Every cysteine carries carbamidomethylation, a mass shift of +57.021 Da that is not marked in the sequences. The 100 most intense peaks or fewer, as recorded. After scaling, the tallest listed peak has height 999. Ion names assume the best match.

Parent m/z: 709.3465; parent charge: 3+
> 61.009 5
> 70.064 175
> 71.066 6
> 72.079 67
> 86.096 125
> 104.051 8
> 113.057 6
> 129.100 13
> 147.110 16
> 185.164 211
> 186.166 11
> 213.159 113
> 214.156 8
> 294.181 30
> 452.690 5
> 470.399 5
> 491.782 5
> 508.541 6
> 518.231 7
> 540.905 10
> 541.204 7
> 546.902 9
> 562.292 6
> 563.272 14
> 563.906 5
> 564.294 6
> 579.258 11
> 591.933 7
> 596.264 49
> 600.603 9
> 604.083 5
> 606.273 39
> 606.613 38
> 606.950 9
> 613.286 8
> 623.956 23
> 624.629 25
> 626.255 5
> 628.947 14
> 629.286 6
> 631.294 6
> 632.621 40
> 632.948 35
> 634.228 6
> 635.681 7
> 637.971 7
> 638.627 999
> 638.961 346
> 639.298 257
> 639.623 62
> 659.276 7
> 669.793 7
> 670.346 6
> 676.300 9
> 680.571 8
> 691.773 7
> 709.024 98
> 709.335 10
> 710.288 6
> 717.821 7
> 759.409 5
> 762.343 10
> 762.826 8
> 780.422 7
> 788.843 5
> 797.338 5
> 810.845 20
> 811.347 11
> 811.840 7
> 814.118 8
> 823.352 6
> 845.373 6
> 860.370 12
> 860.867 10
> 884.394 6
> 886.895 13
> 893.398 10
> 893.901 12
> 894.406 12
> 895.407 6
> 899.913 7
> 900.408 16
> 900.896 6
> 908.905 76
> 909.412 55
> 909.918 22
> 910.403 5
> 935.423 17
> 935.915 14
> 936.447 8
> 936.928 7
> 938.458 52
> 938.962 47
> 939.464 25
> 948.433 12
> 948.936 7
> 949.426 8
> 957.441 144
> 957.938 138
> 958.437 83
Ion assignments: 638.63 -> y(19)(3+), 638.96 -> y(19)(3+) iso1, 639.30 -> y(19)(3+) iso2, 185.16 -> a(2), 70.06 -> Imm-P, 957.44 -> y(19)(2+), 957.94 -> y(19)(2+) iso1, 86.10 -> Imm-L/I, 213.16 -> b(2), 958.44 -> y(19)(2+) iso2, 908.91 -> y(18)(2+), 72.08 -> Imm-V, 909.41 -> y(18)(2+) iso1, 606.27 -> y(18)(3+), 606.61 -> y(18)(3+) iso1, 294.18 -> y(2), 909.92 -> y(18)(2+) iso2, 147.11 -> y(1), 860.37 -> y(17)(2+), 948.43 -> y(19)-18(2+), 186.17 -> a(2) iso1, 860.87 -> y(17)(2+) iso1, 606.95 -> y(18)(3+) iso2, 104.05 -> Imm-M, 948.94 -> y(19)-18(2+) iso1, 71.07 -> Imm-P iso1, 823.35 -> y(16)-17(2+)
Match: LVPPGSTTVATMSSPVPGDFK with a calcium ion in place of two protons (+37.947 Da) (unlocalised)
How sure: toss-up, 40%
Not ruled out: nothing close
Precursor neutral mass: 2125.018 Da

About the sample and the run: Organism of origin: Haloferax mediterranei ATCC 33500. Conditions of this sample: strain: R-4 (ATCC 33500); material: membrane fraction (detergent micelles); genotype: wild type; treatment: anaerobic with 50 mM nitrate (denitrifying); time: 6 days anaerobic incubation; medium: 20% salt water with 0.5% yeast extract; extract: Triton X-100 solubilised membrane proteins; method: reversed-phase peptide LC, positive ESI QTOF, Auto MS/MS. The digest was prepared with trypsin. Precursor fragmentation: CID.